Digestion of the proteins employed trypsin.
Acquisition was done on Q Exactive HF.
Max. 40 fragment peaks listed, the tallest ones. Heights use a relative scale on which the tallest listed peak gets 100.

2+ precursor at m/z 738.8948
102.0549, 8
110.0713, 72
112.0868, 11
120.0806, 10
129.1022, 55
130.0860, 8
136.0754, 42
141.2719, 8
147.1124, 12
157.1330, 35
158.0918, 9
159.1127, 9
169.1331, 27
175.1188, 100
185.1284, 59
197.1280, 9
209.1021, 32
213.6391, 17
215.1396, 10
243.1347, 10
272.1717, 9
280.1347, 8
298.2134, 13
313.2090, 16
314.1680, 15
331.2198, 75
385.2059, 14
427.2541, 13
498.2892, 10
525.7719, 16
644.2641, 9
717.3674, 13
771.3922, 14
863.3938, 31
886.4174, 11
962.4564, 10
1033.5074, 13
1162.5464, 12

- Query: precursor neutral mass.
  First m/z − 1.00728, then × 2: 1475.775 Da.

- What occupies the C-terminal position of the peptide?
  It is arginine (R).

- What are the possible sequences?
  ALIEAVYAEADRR (99%)

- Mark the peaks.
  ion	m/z
y(1)	175.1188
y(2)	331.2198
y(6)	717.3674
y(9)(2+)	525.7719
b(2)	185.1284
b(3)	298.2134
b(4)	427.2541
b(5)	498.2892
y(1)-NH3	158.0918
y(2)-H2O	313.2090
y(7)-NH3	863.3938
y(8)-NH3	962.4564
y(9)-NH3	1033.5074
y(10)-NH3	1162.5464
a(2)	157.1330
internal IE-CO	215.1396
internal IE	243.1347
imm(E)	102.0549
imm(R-NH3)	112.0868
imm(Y)	136.0754

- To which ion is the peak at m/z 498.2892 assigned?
  The ion at m/z 498.2892 is b(5), corresponding to the first 5 residues (ALIEA), charge 1+.

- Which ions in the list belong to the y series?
  y1, y2, y6 and y9.

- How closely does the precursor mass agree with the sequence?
  Expected m/z 738.8939; deviation +1.2 ppm.